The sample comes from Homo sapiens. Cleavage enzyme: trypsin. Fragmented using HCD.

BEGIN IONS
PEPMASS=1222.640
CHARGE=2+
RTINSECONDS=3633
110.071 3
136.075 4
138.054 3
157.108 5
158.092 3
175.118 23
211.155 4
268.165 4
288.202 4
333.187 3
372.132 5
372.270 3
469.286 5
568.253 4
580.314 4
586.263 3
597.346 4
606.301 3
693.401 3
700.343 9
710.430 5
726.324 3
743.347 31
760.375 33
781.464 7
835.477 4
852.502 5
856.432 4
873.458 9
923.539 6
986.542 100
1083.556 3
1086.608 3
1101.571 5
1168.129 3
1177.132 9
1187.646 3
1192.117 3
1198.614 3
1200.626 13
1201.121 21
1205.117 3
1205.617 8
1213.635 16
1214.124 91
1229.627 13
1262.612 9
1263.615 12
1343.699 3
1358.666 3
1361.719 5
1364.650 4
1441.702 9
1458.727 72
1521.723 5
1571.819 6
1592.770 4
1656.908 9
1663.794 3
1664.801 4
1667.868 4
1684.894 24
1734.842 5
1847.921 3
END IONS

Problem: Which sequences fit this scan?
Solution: RVVNQLAAAYEQDLLPGGC(+57.02)TLR (confident, 99%)

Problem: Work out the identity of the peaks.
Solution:
136.08	imm. Y
157.11	y1-H2O
158.09	y1-NH3
175.12	y1
268.17	int(LPG)
288.20	y2
372.13	int(PGGC(+57.02))
469.29	b4
580.31	b5-NH3
586.26	int(PGGC(+57.02)TL)
597.35	b5
606.30	y5
693.40	b6-NH3
710.43	b6
743.35	y7-NH3
760.38	y7
781.46	b7
835.48	b8-NH3
852.50	b8
856.43	y8-NH3
873.46	y8
923.54	b9
986.54	y9
1083.56	y10-H2O
1086.61	b10
1101.57	y10
1198.61	b11-NH3
1213.64	p-H2O^2
1214.12	p-NH3^2
1229.63	y11
1343.70	b12
1358.67	y12
1441.70	b13-NH3
1458.73	b13
1521.72	y13
1571.82	b14
1592.77	y14
1656.91	a15
1663.79	y15
1664.80	y15+i
1667.87	b15-NH3
1684.89	b15
1734.84	y16
1847.92	y17

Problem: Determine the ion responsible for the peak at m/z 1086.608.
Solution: The m/z 1086.608 peak is b10, meaning the first 10 residues (RVVNQLAAAY), charge 1+.